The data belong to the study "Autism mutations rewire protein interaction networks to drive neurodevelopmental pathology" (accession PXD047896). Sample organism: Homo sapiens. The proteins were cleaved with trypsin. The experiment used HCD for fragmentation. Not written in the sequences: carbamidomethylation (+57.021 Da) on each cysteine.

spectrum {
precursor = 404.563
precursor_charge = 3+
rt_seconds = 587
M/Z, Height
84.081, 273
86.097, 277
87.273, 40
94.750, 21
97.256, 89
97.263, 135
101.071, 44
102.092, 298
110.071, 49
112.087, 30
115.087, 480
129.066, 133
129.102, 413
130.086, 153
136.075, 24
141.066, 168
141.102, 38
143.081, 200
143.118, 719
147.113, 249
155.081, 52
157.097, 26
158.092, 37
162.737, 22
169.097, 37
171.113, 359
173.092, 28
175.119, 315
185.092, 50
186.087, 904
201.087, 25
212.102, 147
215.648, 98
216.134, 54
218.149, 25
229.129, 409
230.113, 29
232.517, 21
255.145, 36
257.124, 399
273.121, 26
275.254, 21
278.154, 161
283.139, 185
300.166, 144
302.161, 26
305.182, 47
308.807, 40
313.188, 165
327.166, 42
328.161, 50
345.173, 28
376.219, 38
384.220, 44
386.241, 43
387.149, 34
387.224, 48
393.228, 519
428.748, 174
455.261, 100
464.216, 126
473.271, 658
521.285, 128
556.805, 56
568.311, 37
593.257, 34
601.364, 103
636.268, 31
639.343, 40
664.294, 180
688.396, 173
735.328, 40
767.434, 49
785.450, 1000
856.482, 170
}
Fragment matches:
785.45,y8
186.09,internal-AGG
143.12,a2
473.27,y5
393.23,y8++
115.09,internal-AA-CO
129.10,y1-H2O
257.12,internal-AGGA
171.11,b2
84.08,imm K-NH3
147.11,y1
143.08,internal-AA
428.75,y9++
688.40,y7
856.48,y9
313.19,internal-PSK
130.09,y1-NH3
212.10,internal-ASA-H2O
129.07,internal-AG
521.29,y12++
601.36,y6
455.26,y5-H2O
556.81,y13++
216.13,internal-SK
185.09,internal-PS
767.43,y8-H2O
305.18,y3
384.22,y8-H2O++
101.07,internal-AG-CO
327.17,internal-AAPS
141.10,internal-AP-CO
376.22,y4
568.31,internal-PSKPAS
169.10,internal-AP
230.11,internal-ASA
157.10,internal-PS-CO
218.15,y2
Top hit: VAGGAAPSKPASAK
Probability correct: 99%
Close rivals: none
Modified residues: none | Formula: C52H90N16O17 | Theoretical neutral mass: 1210.6670 Da | Backbone bonds with an ion: 11 of 13 | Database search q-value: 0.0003 | Protein's organism: Homo sapiens | Precursor neutral mass: 1210.667 Da | Order not fixed by the main ion series: G3-A5